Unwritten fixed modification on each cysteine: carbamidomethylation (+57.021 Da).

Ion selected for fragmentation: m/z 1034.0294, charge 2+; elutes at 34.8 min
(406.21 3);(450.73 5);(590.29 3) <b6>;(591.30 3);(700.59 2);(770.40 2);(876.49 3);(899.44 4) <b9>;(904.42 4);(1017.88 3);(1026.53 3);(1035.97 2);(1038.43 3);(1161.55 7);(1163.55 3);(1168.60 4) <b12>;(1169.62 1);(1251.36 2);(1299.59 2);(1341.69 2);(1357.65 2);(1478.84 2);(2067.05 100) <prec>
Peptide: VGFTNAHTAGVIMPGPVDQR
Probability correct: 60%
Measured neutral mass: 2066.044 Da

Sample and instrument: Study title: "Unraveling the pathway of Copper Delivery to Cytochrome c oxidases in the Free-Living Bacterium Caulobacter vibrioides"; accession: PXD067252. The sample was prepared from Caulobacter vibrioides NA1000. The sample: strain: NA1000; material: whole cells. The proteins were cleaved with trypsin. For these measurements the instrument was timsTOF Pro.